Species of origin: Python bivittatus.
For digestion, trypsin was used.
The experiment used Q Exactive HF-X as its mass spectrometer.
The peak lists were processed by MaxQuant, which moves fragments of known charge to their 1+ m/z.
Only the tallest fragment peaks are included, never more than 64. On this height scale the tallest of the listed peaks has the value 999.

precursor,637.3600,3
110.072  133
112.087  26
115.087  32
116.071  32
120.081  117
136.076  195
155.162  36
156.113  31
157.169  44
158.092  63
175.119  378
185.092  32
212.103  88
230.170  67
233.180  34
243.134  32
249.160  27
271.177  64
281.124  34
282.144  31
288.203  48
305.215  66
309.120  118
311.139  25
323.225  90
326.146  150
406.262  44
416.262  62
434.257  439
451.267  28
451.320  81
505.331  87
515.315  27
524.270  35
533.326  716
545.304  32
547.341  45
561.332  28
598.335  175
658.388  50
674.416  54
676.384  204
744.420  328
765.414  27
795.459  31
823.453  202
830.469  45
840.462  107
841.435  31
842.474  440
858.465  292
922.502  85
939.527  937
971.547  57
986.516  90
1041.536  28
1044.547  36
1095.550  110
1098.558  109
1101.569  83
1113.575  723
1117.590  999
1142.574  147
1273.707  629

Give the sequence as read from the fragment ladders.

The precursor at m/z 637.3600, charge 3+, has a neutral mass of 1909.058 Da.

The y-ion series, read from the C-terminus, with a start of 19.018 (water plus a proton):
y1 175.119: +156.101 = R
y2 288.203: +113.084 = L/I
y3 416.262: +128.059 = Q
y4 545.304: +129.042 = E
y5 658.388: +113.084 = L/I
y7 842.474: +184.086 = maybe P + S; order not shown
y8 939.527: +97.053 = P
From the last y ion to the whole peptide (MH+): 970.54 = a gap, not read here

Here is the b series, read from the N-terminus and starting from a proton (1.007):
b1 434.257: +433.250 = E with the terminal +304.21
b2 533.326: +99.069 = V
b4 744.420: +211.094 = maybe N + P; order not shown
b5 858.465: +114.045 = N
b6 971.547: +113.082 = L/I

So far the sequence reads (tmtpro)-EV{211.094}NLP{184.086}LEQLR, with masses in place of the unread parts. Each L may be isoleucine.

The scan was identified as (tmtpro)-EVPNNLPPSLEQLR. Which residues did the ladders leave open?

PN accounts for the 211.094 gap (calc. 211.096).
PS accounts for the 184.086 gap (calc. 184.085).
Its calculated mass is 1909.059 Da, and the precursor gives 1909.058.

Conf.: confident, 99%
Assignments: 112.087 [R-NH3 immonium] | 158.092 [y1-NH3] | 175.119 [y1] | 185.092 [int PS] | 212.103 [int PN] | 243.134 [int LE] | 271.177 [y2-NH3] | 282.144 [int PPS] | 288.203 [y2] | 305.215 [tag ion] | 326.146 [int PNN] | 406.262 [a1] | 416.262 [y3] | 434.257 [b1] | 505.331 [a2] | 515.315 [b2-H2O] | 524.270 [int PPSLE] | 533.326 [b2] | 545.304 [y4] | 658.388 [y5] | 744.420 [b4] | 830.469 [a5] | 840.462 [b5-H2O] | 841.435 [b5-NH3] | 842.474 [y7] | 858.465 [b5] | 922.502 [y8-NH3] | 939.527 [y8] | 971.547 [b6]